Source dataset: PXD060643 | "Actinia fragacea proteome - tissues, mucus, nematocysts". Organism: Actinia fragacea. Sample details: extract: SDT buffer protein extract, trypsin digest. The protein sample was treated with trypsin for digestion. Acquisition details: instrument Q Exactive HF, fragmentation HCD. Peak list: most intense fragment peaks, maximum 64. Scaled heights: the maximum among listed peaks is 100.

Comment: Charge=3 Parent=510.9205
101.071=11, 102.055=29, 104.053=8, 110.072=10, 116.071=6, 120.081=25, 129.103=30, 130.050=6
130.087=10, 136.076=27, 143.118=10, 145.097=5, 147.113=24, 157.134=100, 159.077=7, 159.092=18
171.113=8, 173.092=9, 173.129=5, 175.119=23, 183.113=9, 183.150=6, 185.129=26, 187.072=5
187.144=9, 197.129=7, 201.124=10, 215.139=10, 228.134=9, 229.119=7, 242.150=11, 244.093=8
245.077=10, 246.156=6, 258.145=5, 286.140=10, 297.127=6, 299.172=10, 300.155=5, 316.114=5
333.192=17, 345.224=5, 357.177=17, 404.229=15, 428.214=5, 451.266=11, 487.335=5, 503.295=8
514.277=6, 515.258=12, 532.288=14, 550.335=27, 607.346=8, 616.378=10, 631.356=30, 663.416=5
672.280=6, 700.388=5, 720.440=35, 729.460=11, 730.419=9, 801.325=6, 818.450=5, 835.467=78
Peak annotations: [(101.071, "Q immonium"), (102.055, "E immonium"), (129.103, "y1-H2O"), (130.087, "y1-NH3"), (147.113, "y1"), (159.092, "W immonium"), (242.150, "b2"), (299.172, "int. VQA"), (316.114, "int. DAE"), (333.192, "y2"), (357.177, "b3"), (404.229, "y3"), (428.214, "b4"), (514.277, "y4-H2O"), (515.258, "y4-NH3"), (532.288, "y4"), (631.356, "y5"), (672.280, "b6"), (730.419, "y6"), (801.325, "b7")]
Possible identities:
1. IQDAEDEVVQAWK (secure)
Protein: Spectrin beta chain (LOC116290061, A0A6P8HCV3) | Protein positions: 1927-1939 | Precursor neutral mass: 1529.740 Da